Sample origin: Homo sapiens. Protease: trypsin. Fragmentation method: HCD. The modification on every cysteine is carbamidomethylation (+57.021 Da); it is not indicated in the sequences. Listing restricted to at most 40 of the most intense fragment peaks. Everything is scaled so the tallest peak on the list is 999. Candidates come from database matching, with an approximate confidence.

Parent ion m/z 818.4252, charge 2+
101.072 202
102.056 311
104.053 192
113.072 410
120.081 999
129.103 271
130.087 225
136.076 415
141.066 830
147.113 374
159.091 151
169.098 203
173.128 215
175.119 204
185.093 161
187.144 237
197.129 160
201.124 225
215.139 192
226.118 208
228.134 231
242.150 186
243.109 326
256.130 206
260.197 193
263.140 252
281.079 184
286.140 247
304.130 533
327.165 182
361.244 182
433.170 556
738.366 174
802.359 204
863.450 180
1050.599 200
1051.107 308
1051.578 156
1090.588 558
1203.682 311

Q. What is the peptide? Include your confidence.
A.
#1 (carb)-PYEINLMEELTLK - confident, 99%

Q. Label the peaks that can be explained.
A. 141.066 is b1, 1090.588 is y9, 433.170 is b3, 304.130 is b2, 136.076 is Imm-Y, 113.072 is a1, 147.113 is y1, 1203.682 is y10, 102.056 is Imm-E, 129.103 is y1-H2O, 187.144 is LT-CO internal, 228.134 is IN internal, 130.087 is y1-NH3, 260.197 is y2, 215.139 is LT internal, 104.053 is Imm-M, 361.244 is y3, 863.450 is y7, 197.129 is LT-H2O internal

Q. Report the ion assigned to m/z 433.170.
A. What appears at m/z 433.170 is b3, namely the first 3 residues (PYE), charge 1+.

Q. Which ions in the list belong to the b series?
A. b1, b2 and b3.

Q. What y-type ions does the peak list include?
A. y1, y2, y3, y7, y9 and y10.

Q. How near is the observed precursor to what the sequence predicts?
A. Theoretical m/z = 818.4186, thus error = +8.1 ppm.